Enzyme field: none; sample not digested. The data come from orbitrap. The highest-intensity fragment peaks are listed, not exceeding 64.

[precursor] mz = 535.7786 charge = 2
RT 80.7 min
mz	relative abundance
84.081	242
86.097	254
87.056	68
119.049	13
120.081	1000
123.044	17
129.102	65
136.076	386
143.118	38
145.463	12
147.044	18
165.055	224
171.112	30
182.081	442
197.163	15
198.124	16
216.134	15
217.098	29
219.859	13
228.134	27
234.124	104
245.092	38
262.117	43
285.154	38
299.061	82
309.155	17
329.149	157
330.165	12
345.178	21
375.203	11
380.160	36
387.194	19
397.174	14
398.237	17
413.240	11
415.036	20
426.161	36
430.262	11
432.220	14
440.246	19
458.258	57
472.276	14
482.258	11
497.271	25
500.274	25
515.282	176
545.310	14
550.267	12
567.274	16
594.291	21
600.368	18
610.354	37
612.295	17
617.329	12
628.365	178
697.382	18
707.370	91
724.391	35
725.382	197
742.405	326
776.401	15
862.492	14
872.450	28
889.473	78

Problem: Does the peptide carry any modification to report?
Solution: No, none to report.

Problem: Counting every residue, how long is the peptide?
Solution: Length: 9 residues.

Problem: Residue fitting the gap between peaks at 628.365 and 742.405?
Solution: The spacing comes out at 114.040. That corresponds to asparagine (N), residue mass 114.043.

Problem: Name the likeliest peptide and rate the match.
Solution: KSELGLNFY 99%

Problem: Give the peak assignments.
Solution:
y1: 182.081
y2: 329.149
b2: 216.134
b3: 345.178
b4: 458.258
b5: 515.282
b6: 628.365
b7: 742.405
b8: 889.473
y3-NH3: 426.161
b2-H2O: 198.124
b4-H2O: 440.246
b5-H2O: 497.271
b6-H2O: 610.354
b7-H2O: 724.391
b7-NH3: 725.382
b8-NH3: 872.450
a4: 430.262
a6: 600.368
LG-CO internal: 143.118
LG internal: 171.112
LN internal: 228.134
NF-CO internal: 234.124
NF internal: 262.117
GLN internal: 285.154
SEL internal: 330.165
LNF internal: 375.203
LGLN internal: 398.237
ELGL internal: 413.240
immonium K-NH3: 84.081
immonium L/I: 86.097
immonium N: 87.056
immonium F: 120.081
immonium Y: 136.076

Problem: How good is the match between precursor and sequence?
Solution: Theoretical m/z 535.7795; mass error -1.6 ppm.

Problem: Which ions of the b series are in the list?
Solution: b2, b3, b4, b5, b6, b7 and b8.